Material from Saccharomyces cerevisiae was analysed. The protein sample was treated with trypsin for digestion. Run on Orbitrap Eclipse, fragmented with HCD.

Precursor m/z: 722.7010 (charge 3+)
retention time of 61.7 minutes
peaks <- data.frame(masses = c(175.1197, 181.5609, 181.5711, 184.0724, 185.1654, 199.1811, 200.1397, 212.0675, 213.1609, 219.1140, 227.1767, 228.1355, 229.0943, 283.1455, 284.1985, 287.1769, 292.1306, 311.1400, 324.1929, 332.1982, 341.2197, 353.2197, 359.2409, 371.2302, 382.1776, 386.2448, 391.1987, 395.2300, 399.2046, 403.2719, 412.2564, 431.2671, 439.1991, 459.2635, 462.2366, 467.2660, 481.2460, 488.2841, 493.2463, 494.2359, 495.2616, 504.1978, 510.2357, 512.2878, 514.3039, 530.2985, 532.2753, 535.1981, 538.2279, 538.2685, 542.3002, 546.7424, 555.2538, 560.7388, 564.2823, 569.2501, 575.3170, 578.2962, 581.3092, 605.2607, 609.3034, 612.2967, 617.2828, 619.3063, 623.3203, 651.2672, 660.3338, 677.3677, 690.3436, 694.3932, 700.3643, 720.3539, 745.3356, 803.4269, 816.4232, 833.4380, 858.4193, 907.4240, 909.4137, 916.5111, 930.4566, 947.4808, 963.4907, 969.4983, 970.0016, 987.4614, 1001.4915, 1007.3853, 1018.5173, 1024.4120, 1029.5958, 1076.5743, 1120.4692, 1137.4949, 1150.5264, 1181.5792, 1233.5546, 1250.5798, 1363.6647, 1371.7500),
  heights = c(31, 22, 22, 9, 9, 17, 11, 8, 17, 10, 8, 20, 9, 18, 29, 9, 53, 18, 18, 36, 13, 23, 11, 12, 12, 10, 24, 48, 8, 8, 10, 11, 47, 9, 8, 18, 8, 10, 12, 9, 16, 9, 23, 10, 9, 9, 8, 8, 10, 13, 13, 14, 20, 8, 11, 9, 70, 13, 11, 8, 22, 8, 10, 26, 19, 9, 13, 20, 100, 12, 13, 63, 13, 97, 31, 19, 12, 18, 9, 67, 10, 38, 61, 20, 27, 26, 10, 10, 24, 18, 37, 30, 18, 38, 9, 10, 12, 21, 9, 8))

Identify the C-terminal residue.
Arginine, symbol R.

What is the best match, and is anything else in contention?
#1 NNGSK(+42.01)DHGDGILLIDSEIAR [confident, 99%]

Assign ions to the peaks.
- 175.1197: y1
- 212.0675: b2-NH3
- 229.0943: b2
- 284.1985: internal-GIL
- 359.2409: y3
- 488.2841: y4
- 504.1978: b10-NH3++
- 510.2357: internal-SK(+42.01)DH
- 560.7388: b11-NH3++
- 569.2501: b11++
- 575.3170: y5
- 617.2828: b12-NH3++
- 677.3677: y13-H2O++
- 690.3436: y6
- 803.4269: y7
- 916.5111: y8
- 969.4983: y18++
- 970.0016: y18++ isotope
- 1007.3853: b10-NH3
- 1024.4120: b10
- 1029.5958: y9
- 1120.4692: b11-NH3
- 1137.4949: b11
- 1233.5546: b12-NH3
- 1250.5798: b12
- 1363.6647: b13
- 1371.7500: y13
Probable second peptide in the scan: YM(+15.99)HSPLLEYANLTSEEVR (3+), giving y4 532.2753, b4 535.1981, y5 619.3063, y6 720.3539, b6 745.3356, y7 833.4380, b7 858.4193, y8 947.4808, b8 987.4614, y9 1018.5173, b9 1150.5264, y10 1181.5792